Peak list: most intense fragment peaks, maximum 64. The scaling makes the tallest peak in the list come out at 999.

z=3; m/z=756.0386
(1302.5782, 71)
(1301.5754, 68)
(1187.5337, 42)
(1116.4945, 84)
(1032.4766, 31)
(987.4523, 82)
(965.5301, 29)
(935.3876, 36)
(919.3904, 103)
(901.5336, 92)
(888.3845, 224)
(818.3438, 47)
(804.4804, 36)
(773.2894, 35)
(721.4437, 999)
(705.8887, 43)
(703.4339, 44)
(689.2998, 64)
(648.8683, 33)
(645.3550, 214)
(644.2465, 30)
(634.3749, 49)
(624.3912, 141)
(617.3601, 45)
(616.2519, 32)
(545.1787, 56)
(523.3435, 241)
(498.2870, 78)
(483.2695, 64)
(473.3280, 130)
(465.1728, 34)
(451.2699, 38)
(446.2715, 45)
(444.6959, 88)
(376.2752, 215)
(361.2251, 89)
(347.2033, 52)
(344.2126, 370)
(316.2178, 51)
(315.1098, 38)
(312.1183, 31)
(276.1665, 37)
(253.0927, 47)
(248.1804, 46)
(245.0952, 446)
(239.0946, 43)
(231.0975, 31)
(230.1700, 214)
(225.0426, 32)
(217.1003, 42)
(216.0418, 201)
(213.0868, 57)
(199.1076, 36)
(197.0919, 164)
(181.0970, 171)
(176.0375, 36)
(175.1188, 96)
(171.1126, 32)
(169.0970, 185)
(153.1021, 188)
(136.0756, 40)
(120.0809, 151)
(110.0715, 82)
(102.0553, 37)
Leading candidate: [+229.1629]-NPGFY[+79.9663]VEANPM[+15.9949]PTFK[+229.1629]
Confidence: near certain
Other possibilities: none
Elemental formula: C96[13C]8H155N20[15N]2O30PS
Error: -0.3 ppm
Explained intensity: 72%
Bond coverage: 12 of 14
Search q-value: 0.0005
Protein: 1-phosphatidylinositol 4,5-bisphosphate phosphodiesterase gamma-1 (PLCG1, P19174)
Protein's organism: Homo sapiens
Precursor neutral mass: 2265.094 Da
Order not fixed by the main ion series: P2-G3, P10-M11
Fragment assignments: 376.2752 y1, 523.3435 y2, 624.3912 y3, 721.4437 y4, 361.2251 y4^2, 965.5301 y6, 483.2695 y6^2, 344.2126 b1, 498.2870 b3, 645.3550 b4, 888.3845 b5, 987.4523 b6, 1116.4945 b7, 1187.5337 b8, 1301.5754 b9, 703.4339 y4-H2O, 804.4804 y5-CH4SO, 901.5336 y6-CH4SO, 451.2699 y6-CH4SO^2, 316.2178 a1, 617.3601 a4, 171.1126 internal-PT-CO, 181.0970 internal-PT-H2O, 199.1076 internal-PT, 217.1003 internal-PM[+15.9949]-CO, 245.0952 internal-PM[+15.9949], 545.1787 internal-PGFY[+79.9663], 644.2465 internal-PGFY[+79.9663]V, 773.2894 internal-PGFY[+79.9663]VE, 102.0553 imm. E, 120.0809 imm. F, 136.0756 imm. Y, 216.0418 imm. Y(ph), 230.1700 intact tag, 1302.5782 b9 M+1

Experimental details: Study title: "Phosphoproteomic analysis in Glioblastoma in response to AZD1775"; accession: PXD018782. Source organism: Homo sapiens. Sample details: strain: patient-derived xenograft line GBM84; material: glioblastoma xenograft tumour tissue; health: glioblastoma; method: TMT10plex labelling. The proteins had been digested by trypsin. MS2 fragmentation method: HCD.